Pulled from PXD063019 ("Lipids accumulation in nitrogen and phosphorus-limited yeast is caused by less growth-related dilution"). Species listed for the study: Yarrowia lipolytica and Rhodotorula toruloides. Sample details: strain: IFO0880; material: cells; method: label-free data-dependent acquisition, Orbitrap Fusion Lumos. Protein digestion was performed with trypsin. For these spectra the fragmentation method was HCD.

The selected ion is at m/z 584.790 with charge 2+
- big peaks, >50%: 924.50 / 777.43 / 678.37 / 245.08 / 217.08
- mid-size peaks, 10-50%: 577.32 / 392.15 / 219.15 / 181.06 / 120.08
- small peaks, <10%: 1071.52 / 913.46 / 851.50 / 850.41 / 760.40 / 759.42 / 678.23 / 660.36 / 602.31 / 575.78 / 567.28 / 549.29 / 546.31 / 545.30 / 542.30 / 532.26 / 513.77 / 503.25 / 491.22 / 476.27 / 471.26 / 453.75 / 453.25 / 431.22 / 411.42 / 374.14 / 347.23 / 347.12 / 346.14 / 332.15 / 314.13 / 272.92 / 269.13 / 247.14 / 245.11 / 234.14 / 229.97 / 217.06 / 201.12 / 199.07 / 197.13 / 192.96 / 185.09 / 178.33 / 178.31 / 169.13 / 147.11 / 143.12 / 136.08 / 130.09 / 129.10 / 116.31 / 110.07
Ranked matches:
- DQ[Deamidated]FVTTELSK (confident, 98%)
Elemental formula: C51H81N11O20; Matched intensity: 81%; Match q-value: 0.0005; Residues the ladder does not order: D1-Q2
Peaks accounted for: 120.08 = immonium F, 129.10 = y_1-H2O, 130.09 = y_1-NH3, 147.11 = y_1, 201.12 = VT internal, 217.08 = a_2, 219.15 = FV-CO internal, 234.14 = y_2, 245.08 = b_2, 247.14 = FV internal, 314.13 = TTE-H2O internal, 332.15 = TTE internal, 347.23 = y_3, 374.14 = b_3-H2O, 392.15 = b_3, 453.75 = y_8-H2O^2, 476.27 = y_4, 491.22 = b_4, 575.78 = parent-H2O^2, 577.32 = y_5, 660.36 = y_6-H2O, 678.37 = y_6, 760.40 = y_7-NH3, 777.43 = y_7, 924.50 = y_8